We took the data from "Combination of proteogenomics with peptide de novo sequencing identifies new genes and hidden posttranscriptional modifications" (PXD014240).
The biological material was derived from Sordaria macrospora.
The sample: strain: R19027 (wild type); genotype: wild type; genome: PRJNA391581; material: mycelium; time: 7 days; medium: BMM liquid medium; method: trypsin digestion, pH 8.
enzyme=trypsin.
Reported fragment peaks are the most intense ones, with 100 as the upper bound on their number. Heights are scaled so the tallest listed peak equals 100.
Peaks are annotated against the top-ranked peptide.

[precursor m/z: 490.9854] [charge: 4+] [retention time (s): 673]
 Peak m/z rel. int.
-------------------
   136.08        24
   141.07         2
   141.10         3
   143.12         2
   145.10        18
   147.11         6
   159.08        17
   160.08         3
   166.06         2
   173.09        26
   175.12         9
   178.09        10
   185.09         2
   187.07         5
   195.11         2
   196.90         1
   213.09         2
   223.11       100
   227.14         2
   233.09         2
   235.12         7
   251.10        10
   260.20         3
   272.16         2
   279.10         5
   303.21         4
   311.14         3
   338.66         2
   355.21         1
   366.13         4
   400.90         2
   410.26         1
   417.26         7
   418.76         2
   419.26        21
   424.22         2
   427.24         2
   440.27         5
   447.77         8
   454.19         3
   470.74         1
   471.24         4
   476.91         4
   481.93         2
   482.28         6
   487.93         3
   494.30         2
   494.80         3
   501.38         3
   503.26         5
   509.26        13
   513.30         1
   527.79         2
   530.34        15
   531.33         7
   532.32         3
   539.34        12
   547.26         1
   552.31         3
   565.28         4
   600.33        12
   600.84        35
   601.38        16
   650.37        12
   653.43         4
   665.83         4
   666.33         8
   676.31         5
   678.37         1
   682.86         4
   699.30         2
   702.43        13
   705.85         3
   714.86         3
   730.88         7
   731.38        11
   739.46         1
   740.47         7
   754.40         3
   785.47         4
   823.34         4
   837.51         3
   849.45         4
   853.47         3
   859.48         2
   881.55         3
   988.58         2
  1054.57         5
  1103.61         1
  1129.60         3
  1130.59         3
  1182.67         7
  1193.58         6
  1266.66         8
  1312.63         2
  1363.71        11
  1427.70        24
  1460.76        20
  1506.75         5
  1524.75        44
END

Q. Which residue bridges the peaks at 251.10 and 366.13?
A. The observed gap, 115.03, agrees with the residue mass of aspartate (D), 115.03.

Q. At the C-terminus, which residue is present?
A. Arginine, R.

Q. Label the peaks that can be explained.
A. 136.08 = imm Y; 175.12 = y1; 223.11 = a2; 233.09 = b2-H2O; 251.10 = b2; 303.21 = y2; 366.13 = b3; 417.26 = y3; 530.34 = y4; 547.26 = internal PPHSQ; 601.38 = y5; 665.83 = y11^2; 676.31 = internal PPHSQE; 702.43 = y6; 1129.60 = y10-CH4SO; 1266.66 = y11-CH4SO; 1312.63 = y11-H2O; 1363.71 = y12-CH4SO; 1427.70 = y12; 1460.76 = y13-CH4SO; 1506.75 = y13-H2O; 1524.75 = y13

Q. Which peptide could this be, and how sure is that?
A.
1. SYDAPPHSQEM(+15.99)TALNKR (prob. 0.99)

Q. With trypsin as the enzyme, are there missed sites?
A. 1, located after K16.

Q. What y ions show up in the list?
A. y1, y2, y3, y4, y5, y6, y11, y12 and y13.